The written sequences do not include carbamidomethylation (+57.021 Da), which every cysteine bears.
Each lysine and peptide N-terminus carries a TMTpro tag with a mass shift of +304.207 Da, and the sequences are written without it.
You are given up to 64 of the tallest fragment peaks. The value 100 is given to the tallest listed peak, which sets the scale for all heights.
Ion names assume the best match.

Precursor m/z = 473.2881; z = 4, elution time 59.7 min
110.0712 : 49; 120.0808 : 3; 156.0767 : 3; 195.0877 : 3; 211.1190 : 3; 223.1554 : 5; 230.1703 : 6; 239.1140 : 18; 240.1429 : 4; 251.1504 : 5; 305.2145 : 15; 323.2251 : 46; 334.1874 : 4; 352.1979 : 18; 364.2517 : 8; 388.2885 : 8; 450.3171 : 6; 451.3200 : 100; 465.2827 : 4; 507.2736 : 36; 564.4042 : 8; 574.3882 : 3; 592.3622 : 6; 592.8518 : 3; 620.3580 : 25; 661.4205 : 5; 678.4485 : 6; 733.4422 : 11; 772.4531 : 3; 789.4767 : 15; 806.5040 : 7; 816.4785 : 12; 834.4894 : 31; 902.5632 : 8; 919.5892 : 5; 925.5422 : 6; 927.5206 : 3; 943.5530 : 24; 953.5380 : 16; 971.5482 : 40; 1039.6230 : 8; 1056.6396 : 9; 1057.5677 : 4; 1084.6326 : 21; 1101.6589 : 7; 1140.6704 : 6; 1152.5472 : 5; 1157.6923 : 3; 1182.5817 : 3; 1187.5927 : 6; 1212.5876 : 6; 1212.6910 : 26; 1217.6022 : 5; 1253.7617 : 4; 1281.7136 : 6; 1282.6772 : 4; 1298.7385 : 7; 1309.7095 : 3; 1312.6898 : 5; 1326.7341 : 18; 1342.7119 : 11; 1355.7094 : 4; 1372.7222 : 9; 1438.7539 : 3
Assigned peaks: y1 (451.3200), y2 (564.4042), y3 (678.4485), y4 (806.5040), y5 (919.5892), y6 (1056.6396), y7 (1157.6923), b2 (507.2736), b3 (620.3580), b4 (733.4422), b5 (834.4894), b6 (971.5482), b7 (1084.6326), b8 (1212.6910), b9 (1326.7341), y3-NH3 (661.4205), y4-NH3 (789.4767), y5-NH3 (902.5632), y6-NH3 (1039.6230), y7-NH3 (1140.6704), y8-NH3 (1253.7617), b5-H2O (816.4785), b6-H2O (953.5380), b9-NH3 (1309.7095), a3 (592.3622), a6 (943.5530), a9 (1298.7385), int(TH-CO) (211.1190), int(HI-CO) (223.1554), int(TH) (239.1140), int(HI) (251.1504), int(LTH-H2O) (334.1874), int(LTH) (352.1979), int(LLTH) (465.2827), imm(H) (110.0712), whole tag (305.2145)
Plausible peptides:
1) DSLLTHIQNLK | 99%
Modified residues: only the fixed ones
Calculated monoisotopic mass: 1889.1231 Da
Precursor mass error: +0.1 ppm
Matched intensity: 76%
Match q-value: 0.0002
Protein's organism: Rattus norvegicus
Residues whose order the peaks leave open: D1-S2

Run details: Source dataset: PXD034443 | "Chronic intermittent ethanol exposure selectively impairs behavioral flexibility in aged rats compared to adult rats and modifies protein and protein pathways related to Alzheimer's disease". Sample origin: Rattus norvegicus. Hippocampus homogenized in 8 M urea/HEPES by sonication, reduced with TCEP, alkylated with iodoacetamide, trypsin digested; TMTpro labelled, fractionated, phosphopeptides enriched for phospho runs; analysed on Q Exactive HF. The sample: material: hippocampus; time: young adult (8 weeks old at start); tmt mix: ethanol gavage and water gavage rats; fraction: 12. Enzyme used for proteolysis: trypsin. Acquisition was done on Q Exactive HF.